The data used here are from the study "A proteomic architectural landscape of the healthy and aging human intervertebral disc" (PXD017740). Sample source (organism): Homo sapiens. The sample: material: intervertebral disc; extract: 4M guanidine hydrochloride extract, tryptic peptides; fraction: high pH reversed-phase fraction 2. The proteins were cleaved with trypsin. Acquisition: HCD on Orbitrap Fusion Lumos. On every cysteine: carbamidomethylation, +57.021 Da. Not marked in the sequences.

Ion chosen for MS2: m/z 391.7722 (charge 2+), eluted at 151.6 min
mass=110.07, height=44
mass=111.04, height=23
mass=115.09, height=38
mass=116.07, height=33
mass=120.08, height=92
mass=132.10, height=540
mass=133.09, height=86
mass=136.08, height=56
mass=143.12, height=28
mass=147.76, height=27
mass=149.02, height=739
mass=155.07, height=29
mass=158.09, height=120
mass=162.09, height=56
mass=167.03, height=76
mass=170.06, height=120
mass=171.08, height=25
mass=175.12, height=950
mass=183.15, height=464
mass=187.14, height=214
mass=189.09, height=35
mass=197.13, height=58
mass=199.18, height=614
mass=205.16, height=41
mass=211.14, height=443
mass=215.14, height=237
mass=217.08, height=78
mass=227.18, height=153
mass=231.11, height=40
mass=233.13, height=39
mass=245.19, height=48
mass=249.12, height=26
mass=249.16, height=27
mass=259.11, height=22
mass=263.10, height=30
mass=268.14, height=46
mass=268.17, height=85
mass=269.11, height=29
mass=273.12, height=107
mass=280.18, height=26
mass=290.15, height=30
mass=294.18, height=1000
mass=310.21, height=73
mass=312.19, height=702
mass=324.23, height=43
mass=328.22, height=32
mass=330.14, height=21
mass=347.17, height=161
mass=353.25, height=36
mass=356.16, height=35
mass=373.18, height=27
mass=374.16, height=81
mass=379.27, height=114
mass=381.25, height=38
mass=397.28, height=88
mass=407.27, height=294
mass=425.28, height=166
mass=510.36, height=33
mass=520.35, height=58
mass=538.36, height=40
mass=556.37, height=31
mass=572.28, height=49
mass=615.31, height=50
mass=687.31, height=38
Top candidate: LIPITII (45%)
Observed mass: 781.530 Da
Explained peaks:
mass=110.07, height=44 unassigned
mass=111.04, height=23 unassigned
mass=115.09, height=38 unassigned
mass=116.07, height=33 unassigned
mass=120.08, height=92 unassigned
mass=132.10, height=540 y1
mass=133.09, height=86 unassigned
mass=136.08, height=56 unassigned
mass=143.12, height=28 unassigned
mass=147.76, height=27 unassigned
mass=149.02, height=739 unassigned
mass=155.07, height=29 unassigned
mass=158.09, height=120 unassigned
mass=162.09, height=56 unassigned
mass=167.03, height=76 unassigned
mass=170.06, height=120 unassigned
mass=171.08, height=25 unassigned
mass=175.12, height=950 unassigned
mass=183.15, height=464 unassigned
mass=187.14, height=214 unassigned
mass=189.09, height=35 unassigned
mass=197.13, height=58 unassigned
mass=199.18, height=614 a2
mass=205.16, height=41 unassigned
mass=211.14, height=443 unassigned
mass=215.14, height=237 unassigned
mass=217.08, height=78 unassigned
mass=227.18, height=153 b2
mass=231.11, height=40 unassigned
mass=233.13, height=39 unassigned
mass=245.19, height=48 y2
mass=249.12, height=26 unassigned
mass=249.16, height=27 unassigned
mass=259.11, height=22 unassigned
mass=263.10, height=30 unassigned
mass=268.14, height=46 unassigned
mass=268.17, height=85 unassigned
mass=269.11, height=29 unassigned
mass=273.12, height=107 unassigned
mass=280.18, height=26 unassigned
mass=290.15, height=30 unassigned
mass=294.18, height=1000 unassigned
mass=310.21, height=73 unassigned
mass=312.19, height=702 unassigned
mass=324.23, height=43 b3
mass=328.22, height=32 y3-H2O
mass=330.14, height=21 unassigned
mass=347.17, height=161 unassigned
mass=353.25, height=36 unassigned
mass=356.16, height=35 unassigned
mass=373.18, height=27 unassigned
mass=374.16, height=81 unassigned
mass=379.27, height=114 unassigned
mass=381.25, height=38 unassigned
mass=397.28, height=88 unassigned
mass=407.27, height=294 unassigned
mass=425.28, height=166 unassigned
mass=510.36, height=33 a5
mass=520.35, height=58 b5-H2O
mass=538.36, height=40 b5
mass=556.37, height=31 y5
mass=572.28, height=49 unassigned
mass=615.31, height=50 unassigned
mass=687.31, height=38 unassigned